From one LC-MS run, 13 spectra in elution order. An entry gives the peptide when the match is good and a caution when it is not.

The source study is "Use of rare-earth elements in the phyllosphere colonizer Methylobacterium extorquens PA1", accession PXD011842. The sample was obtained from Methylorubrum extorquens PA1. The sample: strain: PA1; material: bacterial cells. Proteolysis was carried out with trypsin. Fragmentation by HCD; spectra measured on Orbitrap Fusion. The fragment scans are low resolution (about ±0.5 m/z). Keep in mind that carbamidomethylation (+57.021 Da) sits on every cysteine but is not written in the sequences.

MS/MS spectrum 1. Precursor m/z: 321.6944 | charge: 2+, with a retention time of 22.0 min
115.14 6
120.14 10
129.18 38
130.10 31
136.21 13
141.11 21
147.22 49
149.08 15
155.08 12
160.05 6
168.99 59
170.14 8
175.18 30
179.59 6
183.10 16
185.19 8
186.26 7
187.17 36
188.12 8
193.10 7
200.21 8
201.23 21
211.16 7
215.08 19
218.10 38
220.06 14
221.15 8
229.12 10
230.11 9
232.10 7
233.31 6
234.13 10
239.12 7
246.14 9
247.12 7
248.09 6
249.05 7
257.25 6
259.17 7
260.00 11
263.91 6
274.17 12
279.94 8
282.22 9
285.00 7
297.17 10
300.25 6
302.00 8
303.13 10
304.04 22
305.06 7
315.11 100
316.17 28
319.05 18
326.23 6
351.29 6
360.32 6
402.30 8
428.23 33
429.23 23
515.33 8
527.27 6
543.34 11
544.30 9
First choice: not identified

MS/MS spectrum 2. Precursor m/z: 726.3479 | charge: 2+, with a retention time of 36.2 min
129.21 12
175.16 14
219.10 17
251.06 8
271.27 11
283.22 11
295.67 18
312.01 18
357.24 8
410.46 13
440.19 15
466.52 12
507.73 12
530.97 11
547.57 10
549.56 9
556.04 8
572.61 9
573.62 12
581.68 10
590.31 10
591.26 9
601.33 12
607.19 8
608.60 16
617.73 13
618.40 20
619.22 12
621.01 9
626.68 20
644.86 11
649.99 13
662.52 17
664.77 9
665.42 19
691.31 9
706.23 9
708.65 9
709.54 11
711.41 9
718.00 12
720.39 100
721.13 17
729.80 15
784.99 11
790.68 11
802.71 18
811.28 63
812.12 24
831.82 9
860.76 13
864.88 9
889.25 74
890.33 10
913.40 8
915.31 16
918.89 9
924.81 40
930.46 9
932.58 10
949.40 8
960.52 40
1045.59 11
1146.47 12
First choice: unassigned

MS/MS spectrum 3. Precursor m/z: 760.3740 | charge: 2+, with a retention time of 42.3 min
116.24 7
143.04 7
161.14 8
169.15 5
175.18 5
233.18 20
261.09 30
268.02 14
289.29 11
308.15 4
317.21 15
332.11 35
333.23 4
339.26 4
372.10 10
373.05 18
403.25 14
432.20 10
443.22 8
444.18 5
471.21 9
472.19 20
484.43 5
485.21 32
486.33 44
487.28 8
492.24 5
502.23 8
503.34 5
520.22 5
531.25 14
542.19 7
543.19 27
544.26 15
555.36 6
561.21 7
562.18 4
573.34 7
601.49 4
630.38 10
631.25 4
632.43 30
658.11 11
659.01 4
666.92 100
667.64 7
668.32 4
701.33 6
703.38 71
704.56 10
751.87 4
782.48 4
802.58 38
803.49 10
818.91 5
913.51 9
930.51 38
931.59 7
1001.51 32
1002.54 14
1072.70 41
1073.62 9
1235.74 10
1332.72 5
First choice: no confident match

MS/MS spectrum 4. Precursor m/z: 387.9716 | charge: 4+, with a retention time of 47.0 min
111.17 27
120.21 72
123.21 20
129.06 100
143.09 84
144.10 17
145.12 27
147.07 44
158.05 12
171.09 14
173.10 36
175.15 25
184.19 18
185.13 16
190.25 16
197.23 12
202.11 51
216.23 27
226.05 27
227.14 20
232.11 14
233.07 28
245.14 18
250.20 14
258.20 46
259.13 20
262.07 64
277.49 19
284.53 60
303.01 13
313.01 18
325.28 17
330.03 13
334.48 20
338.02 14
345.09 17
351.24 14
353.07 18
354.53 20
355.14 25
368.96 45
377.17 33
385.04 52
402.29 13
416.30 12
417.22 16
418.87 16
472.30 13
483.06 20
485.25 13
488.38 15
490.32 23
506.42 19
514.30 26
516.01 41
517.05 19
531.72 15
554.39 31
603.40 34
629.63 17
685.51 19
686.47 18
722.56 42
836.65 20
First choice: GLFGLPKNPAHIER
Estimated confidence: probable, 95%
Ions assigned: 175.15 y(1) | 417.22 y(3) | 554.39 y(4) | 722.56 y(6) | 836.65 y(7) | 418.87 y(7)++ | 483.06 y(8)++ | 531.72 y(9)++ | 171.09 b(2) | 488.38 b(5) | 143.09 a(2) | 120.21 F immonium

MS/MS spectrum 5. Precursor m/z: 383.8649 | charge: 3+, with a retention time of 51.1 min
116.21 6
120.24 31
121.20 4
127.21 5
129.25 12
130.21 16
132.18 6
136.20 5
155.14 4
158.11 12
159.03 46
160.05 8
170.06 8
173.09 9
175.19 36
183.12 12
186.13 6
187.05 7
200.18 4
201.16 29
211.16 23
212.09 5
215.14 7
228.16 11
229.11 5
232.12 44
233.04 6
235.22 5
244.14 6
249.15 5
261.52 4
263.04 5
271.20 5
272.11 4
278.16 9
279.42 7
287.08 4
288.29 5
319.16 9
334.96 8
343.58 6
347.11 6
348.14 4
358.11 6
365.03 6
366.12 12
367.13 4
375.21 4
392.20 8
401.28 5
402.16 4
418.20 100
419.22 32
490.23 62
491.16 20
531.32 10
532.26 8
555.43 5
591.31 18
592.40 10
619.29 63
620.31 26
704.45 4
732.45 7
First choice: ARFDELWGR
Estimated confidence: probable, 95%
Ions assigned: 175.19 y(1) | 232.12 y(2) | 418.20 y(3) | 531.32 y(4) | 228.16 b(2) | 375.21 b(3) | 490.23 b(4) | 619.29 b(5) | 732.45 b(6) | 158.11 y(1)-NH3 | 215.14 y(2)-NH3 | 211.16 b(2)-NH3 | 200.18 a(2) | 120.24 F immonium | 159.03 W immonium | 419.22 y(3) isotope | 491.16 b(4) isotope | 620.31 b(5) isotope

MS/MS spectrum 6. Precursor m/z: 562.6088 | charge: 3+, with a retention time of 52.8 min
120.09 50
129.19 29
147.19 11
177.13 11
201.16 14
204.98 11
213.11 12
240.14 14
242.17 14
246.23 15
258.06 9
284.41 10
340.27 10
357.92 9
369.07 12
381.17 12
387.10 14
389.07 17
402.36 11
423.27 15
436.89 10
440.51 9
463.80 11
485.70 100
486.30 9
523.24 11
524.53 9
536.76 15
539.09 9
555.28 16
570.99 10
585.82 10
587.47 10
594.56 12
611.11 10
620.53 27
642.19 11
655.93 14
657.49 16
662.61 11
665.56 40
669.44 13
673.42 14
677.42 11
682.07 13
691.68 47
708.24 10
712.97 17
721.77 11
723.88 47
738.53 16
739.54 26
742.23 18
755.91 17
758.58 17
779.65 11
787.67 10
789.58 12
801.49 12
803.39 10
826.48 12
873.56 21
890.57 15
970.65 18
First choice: unknown

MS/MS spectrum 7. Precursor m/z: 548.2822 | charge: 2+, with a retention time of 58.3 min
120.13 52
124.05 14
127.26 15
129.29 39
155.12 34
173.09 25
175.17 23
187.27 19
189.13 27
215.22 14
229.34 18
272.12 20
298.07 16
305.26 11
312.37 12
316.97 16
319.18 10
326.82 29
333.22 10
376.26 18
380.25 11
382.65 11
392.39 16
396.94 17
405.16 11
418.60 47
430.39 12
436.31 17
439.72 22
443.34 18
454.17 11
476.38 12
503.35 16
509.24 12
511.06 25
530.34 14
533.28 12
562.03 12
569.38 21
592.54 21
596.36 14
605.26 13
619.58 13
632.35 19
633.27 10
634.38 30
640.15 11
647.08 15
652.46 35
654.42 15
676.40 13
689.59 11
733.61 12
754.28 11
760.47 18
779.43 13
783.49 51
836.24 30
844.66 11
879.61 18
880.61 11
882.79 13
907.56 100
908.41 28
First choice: ARFDAAFGAVA
Estimated confidence: outside chance, 30%
Ions assigned: 189.13 y(2) | 632.35 b(6) | 779.43 b(7) | 836.24 b(8) | 418.60 b(8)++ | 907.56 b(9) | 120.13 F immonium | 633.27 b(6) isotope | 908.41 b(9) isotope

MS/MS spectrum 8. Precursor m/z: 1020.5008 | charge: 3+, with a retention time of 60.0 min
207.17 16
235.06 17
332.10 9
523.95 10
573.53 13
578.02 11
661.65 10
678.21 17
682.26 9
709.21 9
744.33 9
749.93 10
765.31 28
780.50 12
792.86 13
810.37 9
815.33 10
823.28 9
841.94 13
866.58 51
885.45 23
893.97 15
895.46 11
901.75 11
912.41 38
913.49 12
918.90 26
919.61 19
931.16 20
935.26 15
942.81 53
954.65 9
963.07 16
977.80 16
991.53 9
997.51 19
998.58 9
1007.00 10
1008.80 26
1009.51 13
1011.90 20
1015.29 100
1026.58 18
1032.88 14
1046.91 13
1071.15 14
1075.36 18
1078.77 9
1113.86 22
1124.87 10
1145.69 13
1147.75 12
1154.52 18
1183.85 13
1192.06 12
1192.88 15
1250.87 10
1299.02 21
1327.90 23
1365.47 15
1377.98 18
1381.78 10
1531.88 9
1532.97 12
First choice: not identified

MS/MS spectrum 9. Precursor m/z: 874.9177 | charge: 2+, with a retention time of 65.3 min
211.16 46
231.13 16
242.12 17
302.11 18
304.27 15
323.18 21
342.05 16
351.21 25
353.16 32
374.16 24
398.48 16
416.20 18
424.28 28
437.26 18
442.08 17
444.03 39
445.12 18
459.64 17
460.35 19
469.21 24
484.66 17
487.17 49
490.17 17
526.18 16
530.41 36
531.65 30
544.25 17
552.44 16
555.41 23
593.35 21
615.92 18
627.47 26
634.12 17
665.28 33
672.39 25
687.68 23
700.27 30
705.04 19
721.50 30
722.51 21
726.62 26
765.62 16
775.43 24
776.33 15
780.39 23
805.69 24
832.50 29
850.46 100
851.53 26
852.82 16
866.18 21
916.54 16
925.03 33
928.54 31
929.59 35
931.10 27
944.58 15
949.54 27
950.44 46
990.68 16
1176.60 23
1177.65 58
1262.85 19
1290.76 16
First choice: NGDEAYPAMLAAIGEAR
Estimated confidence: outside chance, 35%
Ions assigned: 1262.85 y(12) | 416.20 b(4) | 487.17 b(5) | 949.54 b(9) | 469.21 b(5)-H2O | 866.18 precursor-H2O++

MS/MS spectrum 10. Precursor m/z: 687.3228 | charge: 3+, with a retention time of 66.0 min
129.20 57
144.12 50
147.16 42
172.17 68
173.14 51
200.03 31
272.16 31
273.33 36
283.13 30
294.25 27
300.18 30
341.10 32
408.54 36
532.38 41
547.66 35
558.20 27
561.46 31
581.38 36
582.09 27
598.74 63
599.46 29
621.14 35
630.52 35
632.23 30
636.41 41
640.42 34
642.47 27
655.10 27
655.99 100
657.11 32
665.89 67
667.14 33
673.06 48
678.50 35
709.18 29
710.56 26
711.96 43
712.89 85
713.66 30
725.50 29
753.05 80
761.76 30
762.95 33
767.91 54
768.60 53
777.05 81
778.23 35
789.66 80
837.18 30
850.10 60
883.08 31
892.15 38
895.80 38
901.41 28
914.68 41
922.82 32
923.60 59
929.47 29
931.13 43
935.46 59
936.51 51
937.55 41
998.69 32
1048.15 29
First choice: none found

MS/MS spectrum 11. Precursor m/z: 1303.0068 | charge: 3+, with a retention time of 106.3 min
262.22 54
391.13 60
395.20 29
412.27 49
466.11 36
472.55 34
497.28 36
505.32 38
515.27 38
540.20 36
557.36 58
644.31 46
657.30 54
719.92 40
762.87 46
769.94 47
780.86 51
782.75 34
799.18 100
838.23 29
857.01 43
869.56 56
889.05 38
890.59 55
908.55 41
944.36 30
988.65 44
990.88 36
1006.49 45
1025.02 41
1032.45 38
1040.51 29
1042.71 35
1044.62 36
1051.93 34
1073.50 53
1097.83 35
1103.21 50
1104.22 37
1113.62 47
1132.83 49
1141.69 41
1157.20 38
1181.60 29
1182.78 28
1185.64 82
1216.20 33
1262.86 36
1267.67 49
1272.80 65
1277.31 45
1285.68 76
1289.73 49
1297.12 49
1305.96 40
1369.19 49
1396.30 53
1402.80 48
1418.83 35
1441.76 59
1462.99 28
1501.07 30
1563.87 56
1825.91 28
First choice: unassigned

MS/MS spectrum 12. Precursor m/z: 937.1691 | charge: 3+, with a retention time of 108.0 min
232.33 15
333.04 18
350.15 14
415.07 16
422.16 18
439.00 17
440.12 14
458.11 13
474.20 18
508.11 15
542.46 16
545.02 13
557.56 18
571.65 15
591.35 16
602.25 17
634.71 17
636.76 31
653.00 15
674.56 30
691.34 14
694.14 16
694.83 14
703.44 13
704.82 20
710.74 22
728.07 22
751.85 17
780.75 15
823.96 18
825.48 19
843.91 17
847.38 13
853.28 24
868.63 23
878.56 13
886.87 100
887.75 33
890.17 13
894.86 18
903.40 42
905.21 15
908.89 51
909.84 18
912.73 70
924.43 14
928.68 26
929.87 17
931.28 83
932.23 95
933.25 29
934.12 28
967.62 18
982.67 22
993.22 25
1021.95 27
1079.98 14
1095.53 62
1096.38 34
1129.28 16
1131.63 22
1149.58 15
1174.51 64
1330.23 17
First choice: YSVLSAFGLVPAAAAGVEIREFLDSAR
Estimated confidence: favoured, 65%
Ions assigned: 333.04 y(3) | 886.87 y(17)++ | 993.22 y(19)++ | 1021.95 y(20)++ | 1095.53 y(21)++ | 1174.51 y(23)++ | 350.15 b(3) | 825.48 b(8) | 674.56 b(14)++ | 908.89 b(19)++ | 691.34 y(6)-NH3 | 931.28 precursor-H2O+++

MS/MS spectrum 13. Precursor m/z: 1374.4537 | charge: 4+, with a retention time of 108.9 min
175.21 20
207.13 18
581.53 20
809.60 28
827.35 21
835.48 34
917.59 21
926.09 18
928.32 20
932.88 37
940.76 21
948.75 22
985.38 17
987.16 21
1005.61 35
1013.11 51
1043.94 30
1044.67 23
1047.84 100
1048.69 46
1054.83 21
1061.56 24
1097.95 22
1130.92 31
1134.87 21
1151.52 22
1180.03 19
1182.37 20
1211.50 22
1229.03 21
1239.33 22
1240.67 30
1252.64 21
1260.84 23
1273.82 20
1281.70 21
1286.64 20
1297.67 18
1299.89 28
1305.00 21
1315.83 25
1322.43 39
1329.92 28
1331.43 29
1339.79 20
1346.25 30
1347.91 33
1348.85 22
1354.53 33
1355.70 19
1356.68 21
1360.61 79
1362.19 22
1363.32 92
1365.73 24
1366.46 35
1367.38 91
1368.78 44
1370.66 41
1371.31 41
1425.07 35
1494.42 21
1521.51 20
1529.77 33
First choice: none found